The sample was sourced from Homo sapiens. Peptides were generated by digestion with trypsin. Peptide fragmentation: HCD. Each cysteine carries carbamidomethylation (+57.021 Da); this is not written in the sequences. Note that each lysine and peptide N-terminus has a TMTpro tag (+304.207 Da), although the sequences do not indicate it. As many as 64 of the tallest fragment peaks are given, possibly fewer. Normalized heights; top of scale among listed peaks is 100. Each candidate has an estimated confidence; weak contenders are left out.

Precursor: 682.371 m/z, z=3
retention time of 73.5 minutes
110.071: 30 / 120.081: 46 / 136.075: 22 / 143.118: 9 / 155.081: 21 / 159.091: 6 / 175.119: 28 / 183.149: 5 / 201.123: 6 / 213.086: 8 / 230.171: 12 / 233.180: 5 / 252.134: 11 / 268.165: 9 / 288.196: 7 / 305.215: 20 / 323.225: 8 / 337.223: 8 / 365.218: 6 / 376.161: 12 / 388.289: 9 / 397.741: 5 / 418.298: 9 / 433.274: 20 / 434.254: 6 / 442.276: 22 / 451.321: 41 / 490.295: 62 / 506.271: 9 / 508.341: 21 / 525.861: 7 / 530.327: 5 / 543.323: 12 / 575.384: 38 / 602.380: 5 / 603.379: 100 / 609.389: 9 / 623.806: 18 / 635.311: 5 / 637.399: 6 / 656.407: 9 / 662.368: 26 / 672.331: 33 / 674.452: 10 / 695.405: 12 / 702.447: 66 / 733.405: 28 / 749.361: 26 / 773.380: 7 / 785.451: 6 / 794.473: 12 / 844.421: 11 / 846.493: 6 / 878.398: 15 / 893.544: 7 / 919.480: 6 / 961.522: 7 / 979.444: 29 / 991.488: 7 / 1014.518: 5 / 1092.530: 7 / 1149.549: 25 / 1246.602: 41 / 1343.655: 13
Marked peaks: 155.081 int(PG), 159.091 Imm-W, 175.119 y1, 252.134 int(PPG), 268.165 int(PGL), 305.215 tag ion, 365.218 int(PPGL), 376.161 y2-17, 433.274 b1, 490.295 b2, 506.271 y3, 575.384 a3, 603.379 b3, 623.806 y10^2, 635.311 y4, 672.331 y11^2, 674.452 a4, 702.447 b4, 749.361 y5, 878.398 y6, 979.444 y7, 1092.530 y8, 1149.549 y9, 1246.602 y10, 1343.655 y11
Assignment: QGIVPPGLTENELW(diox)R (0.90)
Intensity explained: 57%
Taxon: Homo sapiens
Observed mass: 2044.091 Da